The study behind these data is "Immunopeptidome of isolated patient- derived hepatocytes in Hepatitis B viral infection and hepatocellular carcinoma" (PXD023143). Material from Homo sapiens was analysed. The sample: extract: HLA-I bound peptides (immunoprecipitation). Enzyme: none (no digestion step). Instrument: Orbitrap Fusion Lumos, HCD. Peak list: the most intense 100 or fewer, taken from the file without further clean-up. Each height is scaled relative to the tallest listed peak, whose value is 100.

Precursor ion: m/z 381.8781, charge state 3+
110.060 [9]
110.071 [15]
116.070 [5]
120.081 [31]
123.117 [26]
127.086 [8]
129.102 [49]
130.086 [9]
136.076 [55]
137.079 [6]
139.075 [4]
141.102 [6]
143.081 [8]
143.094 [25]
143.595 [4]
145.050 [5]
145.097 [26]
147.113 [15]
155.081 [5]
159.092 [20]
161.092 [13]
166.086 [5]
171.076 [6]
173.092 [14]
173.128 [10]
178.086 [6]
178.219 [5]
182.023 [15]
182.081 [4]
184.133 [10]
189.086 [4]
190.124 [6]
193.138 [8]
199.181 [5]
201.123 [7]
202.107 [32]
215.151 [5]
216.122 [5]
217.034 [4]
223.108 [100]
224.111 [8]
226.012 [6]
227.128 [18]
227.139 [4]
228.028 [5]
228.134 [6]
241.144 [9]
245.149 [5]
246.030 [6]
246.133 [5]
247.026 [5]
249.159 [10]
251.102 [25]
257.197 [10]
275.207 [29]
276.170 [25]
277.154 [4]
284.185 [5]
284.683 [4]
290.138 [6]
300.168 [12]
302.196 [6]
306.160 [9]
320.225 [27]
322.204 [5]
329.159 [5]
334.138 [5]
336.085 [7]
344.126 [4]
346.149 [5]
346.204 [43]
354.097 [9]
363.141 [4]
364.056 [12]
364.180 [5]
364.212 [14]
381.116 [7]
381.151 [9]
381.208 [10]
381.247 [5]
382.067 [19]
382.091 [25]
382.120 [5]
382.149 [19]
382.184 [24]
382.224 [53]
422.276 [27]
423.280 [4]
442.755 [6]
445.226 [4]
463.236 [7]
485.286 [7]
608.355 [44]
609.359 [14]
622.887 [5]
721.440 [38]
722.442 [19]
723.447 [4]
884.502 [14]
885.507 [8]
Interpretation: ATSYLWFKK (confident)
PTMs: none
Bond coverage: 7 of 8
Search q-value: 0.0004
Observed mass: 1142.612 Da
Assignments: 147.113 [y1], 275.207 [y2], 422.276 [y3], 608.355 [y4], 721.440 [y5], 884.502 [y6], 442.755 [y6(2+)], 173.092 [b2], 129.102 [y1-H2O], 130.086 [y1-NH3], 257.197 [y2-H2O], 155.081 [b2-H2O], 145.097 [a2], 463.236 [YLW internal], 120.081 [imm. F], 136.076 [imm. Y], 159.092 [imm. W], 137.079 [imm. Y iso1], 423.280 [y3 iso1], 609.359 [y4 iso1], 722.442 [y5 iso1], 723.447 [y5 iso2], 885.507 [y6 iso1]